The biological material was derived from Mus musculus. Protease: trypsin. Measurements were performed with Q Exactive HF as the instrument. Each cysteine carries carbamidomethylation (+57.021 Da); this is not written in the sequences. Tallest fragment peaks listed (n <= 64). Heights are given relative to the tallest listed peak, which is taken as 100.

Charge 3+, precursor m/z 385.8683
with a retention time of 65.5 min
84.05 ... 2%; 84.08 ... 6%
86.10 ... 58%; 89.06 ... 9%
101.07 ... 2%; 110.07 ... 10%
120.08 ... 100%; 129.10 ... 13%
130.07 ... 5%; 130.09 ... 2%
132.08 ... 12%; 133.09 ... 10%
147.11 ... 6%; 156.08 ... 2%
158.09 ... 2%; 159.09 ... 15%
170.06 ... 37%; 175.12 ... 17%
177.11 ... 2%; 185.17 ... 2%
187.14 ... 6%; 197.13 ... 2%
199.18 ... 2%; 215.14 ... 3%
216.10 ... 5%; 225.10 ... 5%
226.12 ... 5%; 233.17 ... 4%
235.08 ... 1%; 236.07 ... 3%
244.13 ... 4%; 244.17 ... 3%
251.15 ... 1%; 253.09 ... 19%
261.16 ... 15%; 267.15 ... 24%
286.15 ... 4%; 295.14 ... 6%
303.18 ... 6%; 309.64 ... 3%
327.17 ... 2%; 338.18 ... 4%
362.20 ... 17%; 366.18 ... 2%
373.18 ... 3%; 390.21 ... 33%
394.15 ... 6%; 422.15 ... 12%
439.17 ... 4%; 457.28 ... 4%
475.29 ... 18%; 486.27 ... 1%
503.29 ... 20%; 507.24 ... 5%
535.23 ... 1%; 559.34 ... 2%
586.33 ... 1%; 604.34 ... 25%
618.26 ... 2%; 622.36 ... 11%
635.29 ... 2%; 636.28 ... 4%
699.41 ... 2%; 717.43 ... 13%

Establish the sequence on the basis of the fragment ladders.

Precursor m/z 385.8683, charge 3+, neutral mass 1154.583 Da.

Here is the y series, read from the C-terminus and starting from water plus a proton (19.018):
y1 175.12: +156.10 = R
y2 303.18: +128.06 = Q
y3 390.21: +87.03 = S
y4 503.29: +113.08 = L/I
y5 604.34: +101.05 = T
y6 717.43: +113.09 = L/I
Gap between the last y ion and the whole peptide (MH+): 438.16 = a gap, not read here

That gives <gap 438.16>LTLSQR; these steps do not settle the rest. Any L could be I.

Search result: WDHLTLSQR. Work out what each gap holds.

- WDH: calculated 438.165, observed 438.16
Whole peptide: calculated 1154.583 Da, measured 1154.583.

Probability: 0.99
Fragment assignments: 175.12 (y1+ +R) | 303.18 (y2+ +Q) | 390.21 (y3+ +S) | 503.29 (y4+ +L) | 604.34 (y5+ +T) | 717.43 (y6+ +L) | 439.17 (b3+ +WDH) | 158.09 (y1-NH3+) | 286.15 (y2-NH3+) | 373.18 (y3-NH3+) | 486.27 (y4-NH3+) | 586.33 (y5-H2O+) | 699.41 (y6-H2O+) | 635.29 (b5-H2O+) | 366.18 (int. DHL) | 84.05 (immonium Q-NH3) | 86.10 (immonium L/I) | 101.07 (immonium Q) | 110.07 (immonium H) | 159.09 (immonium W)